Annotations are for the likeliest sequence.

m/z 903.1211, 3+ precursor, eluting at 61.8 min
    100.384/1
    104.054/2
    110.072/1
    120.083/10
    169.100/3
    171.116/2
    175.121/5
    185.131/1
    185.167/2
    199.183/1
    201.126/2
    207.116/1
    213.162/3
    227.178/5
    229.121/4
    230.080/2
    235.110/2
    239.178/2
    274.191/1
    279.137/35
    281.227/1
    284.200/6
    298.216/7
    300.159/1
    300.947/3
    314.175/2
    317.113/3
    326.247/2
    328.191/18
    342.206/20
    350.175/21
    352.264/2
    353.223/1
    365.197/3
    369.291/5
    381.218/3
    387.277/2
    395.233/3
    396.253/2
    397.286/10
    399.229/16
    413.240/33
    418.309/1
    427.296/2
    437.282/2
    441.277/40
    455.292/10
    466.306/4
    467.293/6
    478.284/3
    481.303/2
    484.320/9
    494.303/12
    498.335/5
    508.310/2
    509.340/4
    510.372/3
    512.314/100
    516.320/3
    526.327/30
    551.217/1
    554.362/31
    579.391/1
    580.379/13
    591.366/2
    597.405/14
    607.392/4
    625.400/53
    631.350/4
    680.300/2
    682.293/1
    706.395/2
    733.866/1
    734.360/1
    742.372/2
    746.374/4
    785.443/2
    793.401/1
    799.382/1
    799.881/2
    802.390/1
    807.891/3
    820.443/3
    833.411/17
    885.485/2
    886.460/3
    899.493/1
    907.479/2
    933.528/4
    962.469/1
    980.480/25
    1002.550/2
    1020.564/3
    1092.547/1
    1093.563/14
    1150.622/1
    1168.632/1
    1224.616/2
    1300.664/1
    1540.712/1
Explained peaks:
175.121	y(1)
274.191	y(2)
387.277	y(3)
516.320	y(4)
631.350	y(5)
746.374	y(6)
833.411	y(7)
980.480	y(8)
1093.563	y(9)
1224.616	y(10)
1540.712	y(13)
365.197	b(3)
478.284	b(4)
591.366	b(5)
706.395	b(6)
820.443	b(7)
933.528	b(8)
1020.564	b(9)
742.372	b(13)^2
807.891	b(14)^2
962.469	y(8)-18
1002.550	b(9)-18
733.866	b(13)-17^2
799.382	b(14)-17^2
104.054	M immonium
110.072	H immonium
120.083	F immonium
799.881	b(14)-17^2 isotope
Candidates, best first:
- INHLLDNLSFSDNMLFSDDELVR - secure
Mods: none | Elemental formula: C118H183N31O40S | Calculated monoisotopic mass: 2706.2959 Da | Mass error: +16.8 ppm | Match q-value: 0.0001 | Precursor neutral mass: 2706.341 Da | Stretches of unproven order: I1-H3, S11-N13

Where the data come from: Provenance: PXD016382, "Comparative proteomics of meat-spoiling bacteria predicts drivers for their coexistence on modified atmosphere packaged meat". Experimental condition: material: bacterial cells; medium: meat simulation medium; time: exponential growth phase. The peptides result from digestion with trypsin. Data were collected with HCD fragmentation on Q Exactive HF-X.